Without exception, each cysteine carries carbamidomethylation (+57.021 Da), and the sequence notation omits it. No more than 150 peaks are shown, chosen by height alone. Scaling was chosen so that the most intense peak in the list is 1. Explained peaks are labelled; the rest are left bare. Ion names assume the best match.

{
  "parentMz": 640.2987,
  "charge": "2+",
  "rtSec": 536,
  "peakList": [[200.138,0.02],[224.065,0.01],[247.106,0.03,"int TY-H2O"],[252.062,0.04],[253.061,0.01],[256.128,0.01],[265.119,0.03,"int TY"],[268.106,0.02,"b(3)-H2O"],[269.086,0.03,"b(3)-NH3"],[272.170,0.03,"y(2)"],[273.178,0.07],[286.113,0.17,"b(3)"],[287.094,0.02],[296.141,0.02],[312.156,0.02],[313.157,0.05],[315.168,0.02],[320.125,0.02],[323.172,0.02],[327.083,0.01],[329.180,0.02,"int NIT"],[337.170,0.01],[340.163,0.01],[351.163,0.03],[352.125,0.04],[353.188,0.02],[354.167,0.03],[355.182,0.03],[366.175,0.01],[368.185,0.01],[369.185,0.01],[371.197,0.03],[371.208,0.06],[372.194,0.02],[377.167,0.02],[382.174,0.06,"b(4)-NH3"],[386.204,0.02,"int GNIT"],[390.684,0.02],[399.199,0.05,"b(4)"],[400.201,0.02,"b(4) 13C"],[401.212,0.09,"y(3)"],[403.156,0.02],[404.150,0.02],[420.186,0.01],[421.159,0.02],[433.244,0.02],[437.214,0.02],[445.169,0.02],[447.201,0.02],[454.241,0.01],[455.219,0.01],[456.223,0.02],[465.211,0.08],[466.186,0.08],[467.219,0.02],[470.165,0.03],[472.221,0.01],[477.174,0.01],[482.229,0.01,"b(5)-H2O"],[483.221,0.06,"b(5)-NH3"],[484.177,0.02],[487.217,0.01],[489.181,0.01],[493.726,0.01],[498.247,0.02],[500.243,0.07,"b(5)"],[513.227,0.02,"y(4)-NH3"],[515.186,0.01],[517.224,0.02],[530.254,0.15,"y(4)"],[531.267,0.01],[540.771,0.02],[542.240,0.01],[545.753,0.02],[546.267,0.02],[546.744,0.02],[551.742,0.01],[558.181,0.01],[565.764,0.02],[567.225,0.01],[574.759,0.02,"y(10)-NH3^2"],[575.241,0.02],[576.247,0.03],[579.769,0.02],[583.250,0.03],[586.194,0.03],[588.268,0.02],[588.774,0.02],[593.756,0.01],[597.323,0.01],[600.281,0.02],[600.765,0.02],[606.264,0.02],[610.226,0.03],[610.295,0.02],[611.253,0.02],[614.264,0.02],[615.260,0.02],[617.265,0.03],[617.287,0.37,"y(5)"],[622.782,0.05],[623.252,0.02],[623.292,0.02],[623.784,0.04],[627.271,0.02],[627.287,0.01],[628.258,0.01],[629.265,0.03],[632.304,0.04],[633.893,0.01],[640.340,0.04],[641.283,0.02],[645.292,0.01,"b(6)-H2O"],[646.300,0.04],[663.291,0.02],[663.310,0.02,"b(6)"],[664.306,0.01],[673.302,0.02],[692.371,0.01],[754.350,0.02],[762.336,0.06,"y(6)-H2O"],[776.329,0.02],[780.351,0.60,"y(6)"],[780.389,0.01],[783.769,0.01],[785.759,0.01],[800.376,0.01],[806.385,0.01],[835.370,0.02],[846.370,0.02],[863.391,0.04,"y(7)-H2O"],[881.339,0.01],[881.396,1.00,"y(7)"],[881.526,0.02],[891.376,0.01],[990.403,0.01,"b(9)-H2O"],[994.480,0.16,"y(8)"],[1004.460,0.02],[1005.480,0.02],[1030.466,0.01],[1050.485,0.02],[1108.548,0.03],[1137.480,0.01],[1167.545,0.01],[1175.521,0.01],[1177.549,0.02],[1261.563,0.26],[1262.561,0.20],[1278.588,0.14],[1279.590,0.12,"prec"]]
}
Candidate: NGNITYSEEPR (confidence 99%)
Modifications: none
Chemical formula: C53H82N16O21
Calculated monoisotopic mass: 1278.5840 Da
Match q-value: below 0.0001
From protein: Fatty acid synthase subunit alpha (FAS2, P19097)
Species: Saccharomyces cerevisiae
Precursor neutral mass: 1278.583 Da

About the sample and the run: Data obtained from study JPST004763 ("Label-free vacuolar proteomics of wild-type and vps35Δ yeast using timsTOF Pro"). Origin (species): Saccharomyces cerevisiae. Sample conditions: strain: BY4741; material: isolated vacuoles; genotype: wild type; time: stationary phase. Digestion was done with trypsin. Instrument: timsTOF Pro.